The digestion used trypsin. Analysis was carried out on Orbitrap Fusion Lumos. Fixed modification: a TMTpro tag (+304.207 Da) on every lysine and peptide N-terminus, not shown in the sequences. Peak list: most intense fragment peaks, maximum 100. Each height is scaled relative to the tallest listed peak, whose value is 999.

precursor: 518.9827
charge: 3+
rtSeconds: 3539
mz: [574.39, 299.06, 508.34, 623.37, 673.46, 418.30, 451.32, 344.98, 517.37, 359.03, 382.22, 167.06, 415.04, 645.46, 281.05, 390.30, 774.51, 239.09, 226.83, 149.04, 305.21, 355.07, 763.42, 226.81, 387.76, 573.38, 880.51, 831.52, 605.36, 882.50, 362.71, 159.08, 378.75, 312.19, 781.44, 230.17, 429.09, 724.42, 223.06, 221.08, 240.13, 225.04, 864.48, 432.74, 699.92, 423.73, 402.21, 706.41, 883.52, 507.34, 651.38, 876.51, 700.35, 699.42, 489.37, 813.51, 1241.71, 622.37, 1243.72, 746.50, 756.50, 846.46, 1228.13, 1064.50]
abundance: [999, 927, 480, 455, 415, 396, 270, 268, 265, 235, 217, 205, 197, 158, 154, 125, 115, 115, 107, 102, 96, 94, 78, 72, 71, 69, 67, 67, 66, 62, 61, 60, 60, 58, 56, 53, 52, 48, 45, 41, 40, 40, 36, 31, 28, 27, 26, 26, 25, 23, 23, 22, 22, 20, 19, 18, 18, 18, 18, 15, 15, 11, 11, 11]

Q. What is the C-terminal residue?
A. K, that is, lysine.

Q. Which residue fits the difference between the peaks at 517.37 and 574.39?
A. A residue mass of 57.02, that of glycine (G), matches the observed gap of 57.02.

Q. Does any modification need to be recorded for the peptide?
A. Yes, it carries deamidation on N8.

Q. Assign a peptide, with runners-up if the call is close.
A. LVGVTGTN[+0.9840]GK
Estimated probability: 0.99
Lower-ranked matches: none close

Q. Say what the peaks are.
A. 451.32 y1, 508.34 y2, 623.37 y3, 312.19 y3²⁺, 724.42 y4, 362.71 y4²⁺, 781.44 y5, 418.30 b1, 517.37 b2, 574.39 b3, 673.46 b4, 774.51 b5, 831.52 b6, 605.36 y3-H2O, 706.41 y4-H2O, 763.42 y5-H2O, 382.22 y5-H2O²⁺, 864.48 y6-H2O, 432.74 y6-H2O²⁺, 756.50 b5-H2O, 813.51 b6-H2O, 390.30 a1, 489.37 a2, 645.46 a4, 159.08 TG internal, 305.21 intact tag

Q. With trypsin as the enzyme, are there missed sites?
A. None.